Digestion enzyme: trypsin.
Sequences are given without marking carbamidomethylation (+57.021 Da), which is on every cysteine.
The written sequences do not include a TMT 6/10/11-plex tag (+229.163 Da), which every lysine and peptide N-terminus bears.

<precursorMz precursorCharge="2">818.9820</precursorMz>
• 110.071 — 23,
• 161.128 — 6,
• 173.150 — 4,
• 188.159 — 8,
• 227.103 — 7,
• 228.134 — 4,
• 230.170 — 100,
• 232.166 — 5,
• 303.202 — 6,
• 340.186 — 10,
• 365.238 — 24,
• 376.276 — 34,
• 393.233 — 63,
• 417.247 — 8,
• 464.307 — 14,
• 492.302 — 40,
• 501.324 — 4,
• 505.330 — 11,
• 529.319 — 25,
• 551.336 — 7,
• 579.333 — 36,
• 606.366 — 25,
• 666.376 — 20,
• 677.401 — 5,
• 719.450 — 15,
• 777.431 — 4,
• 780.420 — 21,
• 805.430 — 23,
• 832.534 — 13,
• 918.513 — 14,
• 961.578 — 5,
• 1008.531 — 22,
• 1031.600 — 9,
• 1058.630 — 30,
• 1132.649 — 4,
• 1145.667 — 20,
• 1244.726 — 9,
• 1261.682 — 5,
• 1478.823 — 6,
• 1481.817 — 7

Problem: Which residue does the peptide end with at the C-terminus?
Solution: K, that is, lysine.

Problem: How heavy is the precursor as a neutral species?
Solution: 1635.949 Da, i.e. (m/z − 1.00728) × 2.

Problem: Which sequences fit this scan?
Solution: YVSPELLTEK
Posterior probability: 99%
Other possibilities: none in contention

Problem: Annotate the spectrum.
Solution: 376.276 is y1+, 606.366 is y3+, 719.450 is y4+, 832.534 is y5+, 961.578 is y6+, 1058.630 is y7+, 1145.667 is y8+, 1244.726 is y9+, 393.233 is b1+, 492.302 is b2+, 579.333 is b3+, 805.430 is b5+, 918.513 is b6+, 1031.600 is b7+, 1132.649 is b8+, 1261.682 is b9+, 365.238 is a1+, 464.307 is a2+, 551.336 is a3+, 777.431 is a5+, 227.103 is int(PE), 340.186 is int(PEL), 230.170 is cleaved tag

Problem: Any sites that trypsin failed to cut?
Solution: Zero missed sites.

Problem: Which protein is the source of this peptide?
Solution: 3-phosphoinositide-dependent protein kinase 1 (PDPK1, O15530), residues 248 to 257 (shared; other genes: 1).

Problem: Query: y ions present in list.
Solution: y1, y3, y4, y5, y6, y7, y8 and y9.

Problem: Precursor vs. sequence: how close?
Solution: That is an error of +0.3 ppm, since the calculated m/z is 818.9817.